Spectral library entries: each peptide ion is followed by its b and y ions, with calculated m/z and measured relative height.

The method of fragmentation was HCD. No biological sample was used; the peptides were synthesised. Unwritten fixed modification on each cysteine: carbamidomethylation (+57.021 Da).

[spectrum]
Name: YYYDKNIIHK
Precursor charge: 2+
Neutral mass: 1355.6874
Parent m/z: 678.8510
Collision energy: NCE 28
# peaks
147.113, 310 y1
284.172, 600 y2
327.134, 530 b2
397.256, 100 y3
515.788, 440 y8^2
597.319, 360 y9^2
624.383, 170 y5
752.478, 300 y6
867.505, 480 y7
960.446, 220 b7
1030.568, 1000 y8
1073.530, 260 b8
1193.631, 140 y9
1210.589, 180 b9

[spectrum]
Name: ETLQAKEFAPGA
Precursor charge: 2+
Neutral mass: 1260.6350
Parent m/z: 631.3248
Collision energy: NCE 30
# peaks
147.076, 10 y2
231.098, 40 b2
244.129, 1000 y3
315.166, 50 y4
472.240, 30 b4
543.277, 30 b5
719.372, 40 y7
790.409, 60 y8
800.415, 20 b7
918.468, 40 y9
947.483, 50 b8
1018.520, 150 b9
1031.552, 20 y10

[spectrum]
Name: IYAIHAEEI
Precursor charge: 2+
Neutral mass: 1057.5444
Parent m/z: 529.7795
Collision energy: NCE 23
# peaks
132.102, 220 y1
261.145, 80 y2
277.155, 350 b2
348.192, 90 b3
464.232, 210 b8^2
669.372, 50 b6
711.367, 90 y6
782.404, 1000 y7
798.414, 170 b7
927.457, 480 b8
945.468, 480 y8